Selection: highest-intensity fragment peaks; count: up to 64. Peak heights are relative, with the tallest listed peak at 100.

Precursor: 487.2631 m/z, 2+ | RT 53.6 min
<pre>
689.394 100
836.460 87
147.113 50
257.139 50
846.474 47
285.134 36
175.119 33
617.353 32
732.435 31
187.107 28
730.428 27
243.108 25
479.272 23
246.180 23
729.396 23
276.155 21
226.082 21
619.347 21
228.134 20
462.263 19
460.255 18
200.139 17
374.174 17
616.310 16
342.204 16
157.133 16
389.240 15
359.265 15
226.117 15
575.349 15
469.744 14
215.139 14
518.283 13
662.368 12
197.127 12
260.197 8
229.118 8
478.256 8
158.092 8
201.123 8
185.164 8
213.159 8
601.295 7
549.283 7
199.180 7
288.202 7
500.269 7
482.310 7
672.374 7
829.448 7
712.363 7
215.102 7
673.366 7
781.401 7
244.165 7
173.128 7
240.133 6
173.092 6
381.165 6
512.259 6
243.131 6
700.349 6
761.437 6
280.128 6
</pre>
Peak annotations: {"158.09": "y1-17", "175.12": "y1", "257.14": "a2", "285.13": "b2", "381.17": "b3-18", "462.26": "y4", "478.26": "prec-18^2", "512.26": "b4", "575.35": "y5", "689.39": "y6", "781.40": "b7-18", "836.46": "y7"}
ID: HFNLLSSR - 0.99
Modified residues: none | Molecular formula: C43H68N14O12 | Precursor mass error: -2.5 ppm | Matched intensity: 33% | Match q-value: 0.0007 | Protein: Protein HTATIP2 (Htatip2, B0BNF8) | Protein positions: 126-133 | Observed mass: 972.512 Da

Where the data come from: The origin of the sample is Rattus norvegicus. The enzyme used for digestion was trypsin. The instrument was Q Exactive, and the fragmentation method was HCD.